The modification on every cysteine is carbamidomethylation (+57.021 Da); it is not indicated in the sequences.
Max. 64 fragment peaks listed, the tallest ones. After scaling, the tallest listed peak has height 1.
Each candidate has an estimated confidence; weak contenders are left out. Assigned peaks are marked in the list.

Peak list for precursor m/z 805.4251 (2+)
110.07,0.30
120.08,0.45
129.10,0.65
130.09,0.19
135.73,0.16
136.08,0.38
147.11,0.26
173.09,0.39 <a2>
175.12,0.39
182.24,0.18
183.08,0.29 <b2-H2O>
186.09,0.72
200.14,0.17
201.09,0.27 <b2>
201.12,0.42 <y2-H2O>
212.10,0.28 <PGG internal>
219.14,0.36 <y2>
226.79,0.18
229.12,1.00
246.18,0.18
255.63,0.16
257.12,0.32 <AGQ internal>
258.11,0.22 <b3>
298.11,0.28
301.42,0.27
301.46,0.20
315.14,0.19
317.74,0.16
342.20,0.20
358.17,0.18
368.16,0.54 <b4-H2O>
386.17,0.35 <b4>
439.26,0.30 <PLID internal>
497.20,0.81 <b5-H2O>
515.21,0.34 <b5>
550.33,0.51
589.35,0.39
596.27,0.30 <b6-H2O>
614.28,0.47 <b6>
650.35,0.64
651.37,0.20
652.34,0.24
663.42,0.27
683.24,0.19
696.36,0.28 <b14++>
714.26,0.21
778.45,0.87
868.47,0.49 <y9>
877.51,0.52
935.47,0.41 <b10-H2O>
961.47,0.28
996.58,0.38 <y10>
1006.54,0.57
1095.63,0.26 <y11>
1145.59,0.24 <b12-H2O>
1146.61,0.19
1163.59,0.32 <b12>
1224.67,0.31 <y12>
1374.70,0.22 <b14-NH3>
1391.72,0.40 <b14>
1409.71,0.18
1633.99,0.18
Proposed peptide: EAGQEVKPGGPLIDLS
Assignment confidence: 99%
Modified residues: none
Mass error: -0.2 ppm
Matched intensity: 42%
Bonds covered: 8 of 15
Observed mass: 1608.836 Da
Cleavage: one end was not made by the enzyme

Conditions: The sample material stems from Danio rerio. GI tract homogenized in 1% SDS with sonication; proteins run ~2 cm into 12% SDS-PAGE, in-gel reduction, alkylation and trypsin digestion; peptides extracted with formic acid/acetonitrile; label-free LC-MS/MS on Q Exactive HF. Conditions of this sample: material: gastrointestinal tract. The protease used was trypsin. MS2 spectra: HCD, acquired on Q Exactive HF.